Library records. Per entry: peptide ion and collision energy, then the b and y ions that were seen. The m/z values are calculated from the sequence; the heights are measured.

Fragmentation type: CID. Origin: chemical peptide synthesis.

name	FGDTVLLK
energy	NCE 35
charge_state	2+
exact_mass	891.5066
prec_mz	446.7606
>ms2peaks
147.113|0.13 [y1]; 205.097|0.38 [b2]; 260.197|0.17 [y2]; 320.124|0.20 [b3]
344.716|0.01 [y6²⁺]; 373.281|0.19 [y3]; 421.172|0.08 [b4]; 472.349|0.14 [y4]
520.240|0.06 [b5]; 573.397|0.27 [y5]; 633.324|0.09 [b6]; 688.424|1.00 [y6]
745.445|0.84 [y7]; 746.408|0.45 [b7]

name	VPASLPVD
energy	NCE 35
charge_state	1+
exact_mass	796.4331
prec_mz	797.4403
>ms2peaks
268.166|0.02 [b3]; 330.166|0.34 [y3]; 355.198|0.05 [b4]; 443.250|0.05 [y4]
468.282|1.00 [b5]; 530.282|0.03 [y5]; 565.334|0.06 [b6]; 601.319|0.02 [y6]
664.403|0.32 [b7]; 698.372|0.11 [y7]

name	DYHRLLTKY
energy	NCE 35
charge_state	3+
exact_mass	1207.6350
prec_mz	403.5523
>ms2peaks
182.081|0.13 [y1]; 279.098|0.05 [b2]; 286.632|0.05 [b4²⁺]; 310.176|0.03 [y2]
343.174|0.08 [b5²⁺]; 397.250|1.00 [y6²⁺]; 411.224|0.04 [y3]; 416.156|0.03 [b3]
450.240|0.02 [b7²⁺]; 465.780|0.68 [y7²⁺]; 514.288|0.18 [b8²⁺]; 524.308|0.06 [y4]
547.311|0.05 [y8²⁺]; 572.258|0.02 [b4]; 637.392|0.03 [y5]; 685.342|0.02 [b5]
798.426|0.02 [b6]; 899.473|0.01 [b7]

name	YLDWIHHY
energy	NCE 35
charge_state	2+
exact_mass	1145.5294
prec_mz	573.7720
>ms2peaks
182.081|0.09 [y1]; 277.155|0.21 [b2]; 319.140|0.28 [y2]; 378.185|0.03 [y5²⁺]
392.182|0.25 [b3]; 435.698|0.30 [y6²⁺]; 456.199|0.22 [y3]; 483.235|0.37 [b7²⁺]
492.240|0.23 [y7²⁺]; 578.261|0.02 [b4]; 691.345|0.07 [b5]; 755.362|0.30 [y5]
828.404|0.07 [b6]; 870.389|1.00 [y6]; 965.463|0.13 [b7]; 983.473|0.07 [y7]

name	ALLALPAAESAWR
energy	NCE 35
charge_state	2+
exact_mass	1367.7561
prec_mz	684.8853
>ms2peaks
298.213|0.05 [b3]; 361.198|0.02 [y2]; 369.250|0.18 [b4]; 432.235|0.01 [y3]
444.222|0.02 [y8²⁺]; 482.334|0.33 [b5]; 500.764|0.02 [y9²⁺]; 519.267|0.03 [y4]
579.386|0.01 [b6]; 592.825|0.09 [y11²⁺]; 648.310|0.03 [y5]; 649.367|0.01 [y12²⁺]
650.424|0.01 [b7]; 719.347|0.02 [y6]; 721.461|0.02 [b8]; 790.384|0.02 [y7]
850.503|0.02 [b9]; 887.437|1.00 [y8]; 1000.521|0.09 [y9]; 1008.572|0.01 [b11]
1071.558|0.05 [y10]; 1194.652|0.01 [b12]

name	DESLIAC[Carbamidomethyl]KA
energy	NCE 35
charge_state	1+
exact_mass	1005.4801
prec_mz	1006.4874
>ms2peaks
332.109|0.08 [b3]; 378.181|0.51 [y3]; 445.193|0.21 [b4]; 449.218|0.85 [y4]
558.277|0.34 [b5]; 562.302|0.41 [y5]; 629.314|0.43 [b6]; 675.386|0.20 [y6]
762.418|0.88 [y7]; 789.345|0.44 [b7]; 891.460|1.00 [y8]; 917.440|0.22 [b8]

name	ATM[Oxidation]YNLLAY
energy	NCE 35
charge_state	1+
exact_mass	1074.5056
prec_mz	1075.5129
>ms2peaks
483.191|0.02 [b4]; 593.329|0.01 [y5]; 597.234|0.04 [b5]; 710.318|0.24 [b6]
756.393|0.02 [y6]; 823.402|0.52 [b7]; 894.439|1.00 [b8]; 903.428|0.02 [y7]

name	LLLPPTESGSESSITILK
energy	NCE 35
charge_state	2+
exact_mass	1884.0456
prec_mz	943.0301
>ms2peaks
764.455|0.03 [b7]; 773.404|1.00 [y15²⁺]; 829.946|0.12 [y16²⁺]; 886.488|0.01 [y17²⁺]
890.519|0.01 [y8]; 1121.605|0.03 [y11]; 1124.583|0.02 [b11]; 1448.748|0.02 [y14]
1545.801|0.04 [y15]